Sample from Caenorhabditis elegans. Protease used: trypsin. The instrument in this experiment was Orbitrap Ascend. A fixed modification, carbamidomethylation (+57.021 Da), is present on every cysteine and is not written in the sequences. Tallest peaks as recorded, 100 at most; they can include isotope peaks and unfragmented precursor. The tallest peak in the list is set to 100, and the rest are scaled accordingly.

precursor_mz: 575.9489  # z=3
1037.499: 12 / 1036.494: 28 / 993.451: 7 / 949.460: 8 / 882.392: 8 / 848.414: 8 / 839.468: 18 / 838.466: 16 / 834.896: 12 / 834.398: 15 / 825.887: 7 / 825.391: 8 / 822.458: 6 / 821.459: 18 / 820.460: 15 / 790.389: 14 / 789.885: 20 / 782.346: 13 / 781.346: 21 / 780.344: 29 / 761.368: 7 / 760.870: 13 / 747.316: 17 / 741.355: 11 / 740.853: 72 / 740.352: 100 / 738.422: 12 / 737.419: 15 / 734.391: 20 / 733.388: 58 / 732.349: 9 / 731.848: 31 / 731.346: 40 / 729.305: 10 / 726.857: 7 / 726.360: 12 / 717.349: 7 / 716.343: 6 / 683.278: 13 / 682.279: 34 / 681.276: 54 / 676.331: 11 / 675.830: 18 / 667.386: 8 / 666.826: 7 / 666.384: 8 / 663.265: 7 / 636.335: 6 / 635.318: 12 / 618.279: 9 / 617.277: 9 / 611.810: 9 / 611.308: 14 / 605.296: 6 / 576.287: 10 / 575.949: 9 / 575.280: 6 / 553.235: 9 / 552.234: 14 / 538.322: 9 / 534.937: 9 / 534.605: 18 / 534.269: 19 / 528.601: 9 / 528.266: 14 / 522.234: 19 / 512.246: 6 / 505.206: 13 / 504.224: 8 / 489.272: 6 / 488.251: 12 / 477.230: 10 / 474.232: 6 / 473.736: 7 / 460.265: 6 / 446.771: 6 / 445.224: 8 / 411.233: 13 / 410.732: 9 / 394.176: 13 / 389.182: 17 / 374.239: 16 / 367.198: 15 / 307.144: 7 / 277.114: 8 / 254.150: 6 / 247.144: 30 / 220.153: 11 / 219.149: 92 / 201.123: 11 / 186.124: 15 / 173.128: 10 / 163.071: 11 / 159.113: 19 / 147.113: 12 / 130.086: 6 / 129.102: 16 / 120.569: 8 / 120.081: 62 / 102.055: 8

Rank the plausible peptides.
1. FVEEGKSTDPFDGGIK: 99%

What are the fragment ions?
immonium E: 102.055
immonium F: 120.081
y1-H2O: 129.102
y1-NH3: 130.086
y1: 147.113
y3++: 159.113
internal-GK: 186.124
a2: 219.149
a2 iso1: 220.153
b2: 247.144
y7++: 367.198
y4: 374.239
y5: 489.272
parent+++: 575.949
parent+++ iso1: 576.287
y12++: 611.308
y12++ iso1: 611.810
y6: 636.335
y13-H2O++: 666.826
y13++: 675.830
y13++ iso1: 676.331
y14-H2O++: 731.346
y14-H2O++ iso1: 731.848
y14-H2O++ iso2: 732.349
y7: 733.388
y7 iso1: 734.391
y14++: 740.352
y14++ iso1: 740.853
y14++ iso2: 741.355
y15++: 789.885
y15++ iso1: 790.389
y8: 848.414
y9: 949.460
b9: 993.451
y10: 1036.494
y10 iso1: 1037.499

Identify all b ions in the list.
b2 and b9.